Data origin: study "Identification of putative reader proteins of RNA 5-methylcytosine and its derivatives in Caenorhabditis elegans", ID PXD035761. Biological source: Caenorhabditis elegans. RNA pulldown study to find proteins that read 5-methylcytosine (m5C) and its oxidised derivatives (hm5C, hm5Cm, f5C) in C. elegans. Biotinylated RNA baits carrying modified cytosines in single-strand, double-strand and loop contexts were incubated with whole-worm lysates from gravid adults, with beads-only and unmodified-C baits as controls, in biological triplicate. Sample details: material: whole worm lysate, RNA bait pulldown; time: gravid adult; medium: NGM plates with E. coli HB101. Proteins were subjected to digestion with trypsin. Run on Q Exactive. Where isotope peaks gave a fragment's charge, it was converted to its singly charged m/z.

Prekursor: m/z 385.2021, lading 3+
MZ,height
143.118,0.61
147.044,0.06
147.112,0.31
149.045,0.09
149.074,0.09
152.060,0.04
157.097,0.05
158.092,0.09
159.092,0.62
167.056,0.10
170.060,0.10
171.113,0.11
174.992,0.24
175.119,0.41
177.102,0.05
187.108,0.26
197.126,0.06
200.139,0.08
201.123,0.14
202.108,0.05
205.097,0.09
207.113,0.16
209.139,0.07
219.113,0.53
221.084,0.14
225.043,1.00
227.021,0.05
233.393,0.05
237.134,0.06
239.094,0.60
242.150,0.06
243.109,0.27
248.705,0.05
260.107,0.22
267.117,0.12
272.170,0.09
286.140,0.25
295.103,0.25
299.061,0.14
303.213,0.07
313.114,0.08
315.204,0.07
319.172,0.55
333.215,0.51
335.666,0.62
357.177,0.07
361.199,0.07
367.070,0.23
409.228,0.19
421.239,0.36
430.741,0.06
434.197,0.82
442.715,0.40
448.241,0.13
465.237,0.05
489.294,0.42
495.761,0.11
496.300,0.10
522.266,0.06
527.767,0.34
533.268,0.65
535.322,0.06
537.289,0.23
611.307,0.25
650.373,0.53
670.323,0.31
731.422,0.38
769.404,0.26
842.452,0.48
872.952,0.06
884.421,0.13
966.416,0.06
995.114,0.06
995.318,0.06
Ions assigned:
  175.12 y1
  319.17 y3
  434.20 y4
  533.27 y5
  670.32 y6
  335.67 y6++
  884.42 y8
  442.72 y8++
  527.77 y10++
  157.10 b2
  158.09 y1-NH3
  286.14 int. GID
Candidate: VGIDVHVN[+0.9840]GSR (prob. 0.99)
Calculated mass: 1152.5887 Da
Mass error: -3.7 ppm
Intensity explained: 28%
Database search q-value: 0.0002
Taxon: Caenorhabditis elegans
Precursor neutral mass: 1152.584 Da